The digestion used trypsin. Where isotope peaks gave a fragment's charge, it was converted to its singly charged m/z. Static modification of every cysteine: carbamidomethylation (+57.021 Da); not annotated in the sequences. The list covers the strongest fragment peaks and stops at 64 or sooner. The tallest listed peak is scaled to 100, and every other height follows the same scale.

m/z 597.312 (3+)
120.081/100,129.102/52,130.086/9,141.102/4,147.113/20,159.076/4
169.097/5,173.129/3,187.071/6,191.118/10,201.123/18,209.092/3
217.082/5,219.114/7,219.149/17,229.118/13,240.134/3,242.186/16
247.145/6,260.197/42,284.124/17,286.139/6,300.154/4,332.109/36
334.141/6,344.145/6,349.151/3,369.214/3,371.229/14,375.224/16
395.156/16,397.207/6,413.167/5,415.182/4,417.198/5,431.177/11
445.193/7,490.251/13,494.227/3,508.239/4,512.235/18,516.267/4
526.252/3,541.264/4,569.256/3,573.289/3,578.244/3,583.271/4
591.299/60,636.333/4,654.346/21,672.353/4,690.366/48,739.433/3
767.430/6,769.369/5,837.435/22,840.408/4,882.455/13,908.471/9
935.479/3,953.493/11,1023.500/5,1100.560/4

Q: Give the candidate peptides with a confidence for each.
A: LKEPADLDAFVTDDLK
Confidence: 99%
Competing matches: n/a

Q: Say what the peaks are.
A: 147.113 y1 +K, 260.197 y2 +L, 375.224 y3 +D, 490.251 y4 +D, 591.299 y5 +T, 690.366 y6 +V, 837.435 y7 +F, 908.471 y8 +A, 1023.500 y9 +D, 242.186 b2 +LK, 371.229 b3 +E, 654.346 b6 +PAD, 767.430 b7 +L, 882.455 b8 +D, 953.493 b9 +A, 1100.560 b10 +F, 129.102 y1-H2O, 130.086 y1-NH3, 573.289 y5-H2O, 672.353 y6-H2O, 636.333 b6-H2O, 935.479 b9-H2O, 739.433 a7, 141.102 internal-PA-CO, 159.076 internal-AD-CO, 169.097 internal-PA, 173.129 internal-VT-CO, 187.071 internal-AD, 191.118 internal-AF-CO, 201.123 internal-VT, 217.082 internal-TD, 219.114 internal-AF, 219.149 internal-FV-CO, 229.118 internal-DL, 247.145 internal-FV, 284.124 internal-PAD, 300.154 internal-ADL, 332.109 internal-TDD, 334.141 internal-DAF, 344.145 internal-DLD, 397.207 internal-PADL, 413.167 internal-EPAD, 415.182 internal-ADLD, 431.177 internal-VTDD, 445.193 internal-TDDL, 512.235 internal-PADLD, 583.271 internal-PADLDA, 120.081 imm. F